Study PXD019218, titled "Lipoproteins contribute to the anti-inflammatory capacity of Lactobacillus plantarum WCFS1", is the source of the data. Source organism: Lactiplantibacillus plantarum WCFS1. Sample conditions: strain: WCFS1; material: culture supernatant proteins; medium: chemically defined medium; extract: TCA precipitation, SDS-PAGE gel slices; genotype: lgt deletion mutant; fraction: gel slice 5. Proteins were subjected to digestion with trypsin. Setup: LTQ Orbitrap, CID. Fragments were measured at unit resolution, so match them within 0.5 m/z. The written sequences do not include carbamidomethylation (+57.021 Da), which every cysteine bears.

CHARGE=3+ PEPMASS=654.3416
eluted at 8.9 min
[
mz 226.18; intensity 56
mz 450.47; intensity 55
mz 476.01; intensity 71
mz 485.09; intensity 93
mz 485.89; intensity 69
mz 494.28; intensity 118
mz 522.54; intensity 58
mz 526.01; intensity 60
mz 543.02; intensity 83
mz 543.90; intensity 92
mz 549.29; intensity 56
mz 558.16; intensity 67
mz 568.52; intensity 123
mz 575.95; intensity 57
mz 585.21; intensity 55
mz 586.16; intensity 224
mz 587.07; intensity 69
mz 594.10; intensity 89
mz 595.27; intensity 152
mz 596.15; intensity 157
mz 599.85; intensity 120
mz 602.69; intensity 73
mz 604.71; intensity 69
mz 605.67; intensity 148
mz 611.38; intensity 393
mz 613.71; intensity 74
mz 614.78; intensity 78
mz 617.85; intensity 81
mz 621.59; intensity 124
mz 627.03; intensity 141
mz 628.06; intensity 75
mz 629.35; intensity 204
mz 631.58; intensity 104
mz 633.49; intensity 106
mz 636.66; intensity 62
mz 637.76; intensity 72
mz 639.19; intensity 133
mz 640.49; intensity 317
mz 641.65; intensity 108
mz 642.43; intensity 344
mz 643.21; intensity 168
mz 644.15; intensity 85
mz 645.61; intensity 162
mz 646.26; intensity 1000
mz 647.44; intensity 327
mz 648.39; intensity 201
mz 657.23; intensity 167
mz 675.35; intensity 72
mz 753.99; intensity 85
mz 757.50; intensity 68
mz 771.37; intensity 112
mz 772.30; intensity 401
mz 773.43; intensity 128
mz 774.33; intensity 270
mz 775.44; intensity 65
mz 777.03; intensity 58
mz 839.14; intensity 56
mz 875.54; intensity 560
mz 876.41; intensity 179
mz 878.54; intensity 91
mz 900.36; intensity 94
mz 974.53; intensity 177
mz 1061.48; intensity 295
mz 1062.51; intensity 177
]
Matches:
  ERAASAAN[Deamidated]KSVTQPTATTR [highly likely]
PTMs: deamidation on N8; Mass error: +2.8 ppm; Backbone bonds with an ion: 11 of 18; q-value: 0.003; From protein: Lipoprotein (lp_1812, F9UPF5); Protein positions: 70-88; Precursor neutral mass: 1960.003 Da; Order taken from the database: R2-A6, A16-R19
Peaks accounted for:
mz,ion
494.28,b10 2+
543.90,b11 2+
549.29,y5
585.21,b12-H2O 2+
586.16,b6
587.07,b6 M+1
594.10,b12 2+
595.27,y11 2+
611.38,y18 3+
629.35,y6-NH3 or a7
639.19,b7-H2O
646.26,y6
647.44,y6 M+1
657.23,b7
757.50,b15 2+
772.30,b8
773.43,b8 M+1
774.33,y7
775.44,y7 M+1
875.54,y8
876.41,y8 M+1
900.36,b9
974.53,y9
1061.48,y10
1062.51,y10 M+1